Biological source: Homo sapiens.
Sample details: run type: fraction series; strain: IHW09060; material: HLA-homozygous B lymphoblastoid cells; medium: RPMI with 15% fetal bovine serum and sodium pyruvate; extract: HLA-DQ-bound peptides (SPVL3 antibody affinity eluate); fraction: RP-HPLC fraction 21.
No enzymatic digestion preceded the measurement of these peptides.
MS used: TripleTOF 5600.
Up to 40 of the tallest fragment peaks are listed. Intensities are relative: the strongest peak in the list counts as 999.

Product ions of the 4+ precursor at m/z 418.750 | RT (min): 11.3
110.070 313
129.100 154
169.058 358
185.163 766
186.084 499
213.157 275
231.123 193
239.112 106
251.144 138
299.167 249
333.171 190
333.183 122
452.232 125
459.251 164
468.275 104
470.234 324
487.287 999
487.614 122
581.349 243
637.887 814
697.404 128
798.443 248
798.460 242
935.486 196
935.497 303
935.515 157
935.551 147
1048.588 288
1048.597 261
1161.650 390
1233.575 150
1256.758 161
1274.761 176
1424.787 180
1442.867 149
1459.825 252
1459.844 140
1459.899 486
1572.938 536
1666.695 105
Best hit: VIGQLLLHTVKHGEK
Estimated confidence: 99%
Mods: none
Molecular formula: C76H130N22O20
Monoisotopic mass: 1670.9832 Da
Matched intensity: 73%
Backbone bonds with an ion: 10 of 14
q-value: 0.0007
Protein: E3 ubiquitin-protein ligase RNF149 (RNF149, Q8NC42)
Precursor neutral mass: 1670.971 Da
Residues whose order the peaks leave open: G3-Q4, V10-K11, G13-K15
Matched peaks: 110.07 = imm. H, 129.10 = y1-H2O, 185.16 = a2, 186.08 = int. GQ, 213.16 = b2, 239.11 = int. HT, 299.17 = int. IGQ, 333.17 = y3, 452.23 = y4-H2O, 459.25 = y8-H2O++, 468.28 = y8++, 470.23 = y4, 487.29 = y13+++, 487.61 = y13+++ isotope, 581.35 = y10++, 637.89 = y11++, 697.40 = y6, 798.44 = y7, 935.50 = y8, 1048.59 = y9, 1161.65 = y10, 1256.76 = y11-H2O, 1274.76 = y11, 1442.87 = y13-NH3, 1459.84 = y13, 1572.94 = y14